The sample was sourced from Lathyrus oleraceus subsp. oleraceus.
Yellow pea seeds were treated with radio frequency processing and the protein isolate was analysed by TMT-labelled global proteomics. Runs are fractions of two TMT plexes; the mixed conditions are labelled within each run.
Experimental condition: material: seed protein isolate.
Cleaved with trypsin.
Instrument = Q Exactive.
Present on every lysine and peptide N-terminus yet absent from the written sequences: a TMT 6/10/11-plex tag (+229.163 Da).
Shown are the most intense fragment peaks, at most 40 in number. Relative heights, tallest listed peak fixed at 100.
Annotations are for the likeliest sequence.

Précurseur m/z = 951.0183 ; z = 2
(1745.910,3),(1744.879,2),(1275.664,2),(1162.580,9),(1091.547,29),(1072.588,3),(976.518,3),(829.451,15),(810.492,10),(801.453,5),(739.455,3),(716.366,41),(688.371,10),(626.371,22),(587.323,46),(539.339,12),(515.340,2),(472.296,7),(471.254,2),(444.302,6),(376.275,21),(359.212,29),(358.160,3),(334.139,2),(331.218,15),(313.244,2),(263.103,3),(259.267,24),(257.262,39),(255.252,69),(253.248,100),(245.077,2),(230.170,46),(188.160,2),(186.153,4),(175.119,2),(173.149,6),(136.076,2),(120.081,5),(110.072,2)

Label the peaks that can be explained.
immonium F at 120.081, immonium Y at 136.076, whole tag at 230.170, internal DE at 245.077, internal FD at 263.103, a1 at 331.218, internal FDA at 334.139, internal IDE at 358.160, b1 at 359.212, y1 at 376.275, a2 at 444.302, b2 at 472.296, y2 at 539.339, b3 at 587.323, y3 at 626.371, a4 at 688.371, b4 at 716.366, y4 at 739.455, a5 at 801.453, y5 at 810.492, b5 at 829.451, b6 at 976.518, y7 at 1072.588, b7 at 1091.547, b8 at 1162.580, b9 at 1275.664

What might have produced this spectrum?
EIDEIFDAISYK
Confidence in the match: 99%
Competing matches: n/a